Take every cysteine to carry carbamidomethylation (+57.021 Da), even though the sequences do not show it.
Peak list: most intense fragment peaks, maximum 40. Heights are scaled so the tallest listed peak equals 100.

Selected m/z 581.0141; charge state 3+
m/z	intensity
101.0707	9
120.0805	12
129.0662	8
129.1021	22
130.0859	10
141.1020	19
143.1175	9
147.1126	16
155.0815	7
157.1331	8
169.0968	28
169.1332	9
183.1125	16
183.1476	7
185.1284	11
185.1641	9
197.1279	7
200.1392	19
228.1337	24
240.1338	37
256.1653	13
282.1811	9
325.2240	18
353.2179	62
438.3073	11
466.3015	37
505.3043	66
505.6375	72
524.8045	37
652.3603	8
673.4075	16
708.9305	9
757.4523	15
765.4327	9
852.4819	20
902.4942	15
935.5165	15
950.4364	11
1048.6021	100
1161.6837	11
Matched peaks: 147.1126 is y1, 652.3603 is y5, 852.4819 is y7, 1048.6021 is y9, 524.8045 is y9++, 1161.6837 is y10, 673.4075 is y12++, 708.9305 is y13++, 757.4523 is y14++, 505.3043 is y14+++, 129.0662 is b2, 228.1337 is b3, 129.1021 is y1-H2O, 130.0859 is y1-NH3, 101.0707 is a2, 200.1392 is a3, 240.1338 is internal-PAA, 256.1653 is internal-AAL, 353.2179 is internal-PAAL, 466.3015 is internal-PAALI, 505.6375 is y14+++ 13C
Top hit: GAVPAALIPVSIKDYVK
Conf.: 99%
Competing matches: none found
Chemical formula: C82H137N19O22; Monoisotopic mass: 1740.0186 Da; Precursor mass error: +1.1 ppm; Intensity explained: 73%; Backbone bonds with an ion: 9 of 16; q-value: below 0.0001; Protein match: Putative beta-lactamase-inhibitor-like PepSY-like domain-containing protein (DW712_03975, A0A412PG18); Location: 88-104; Protein's organism: Bacteroides intestinalis; Neutral mass: 1740.020 Da

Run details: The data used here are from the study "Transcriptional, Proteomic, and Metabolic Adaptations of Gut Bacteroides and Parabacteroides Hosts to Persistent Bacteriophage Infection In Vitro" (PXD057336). Digested with trypsin. Peptides were fragmented with HCD and the spectra were recorded on Orbitrap Exploris 480.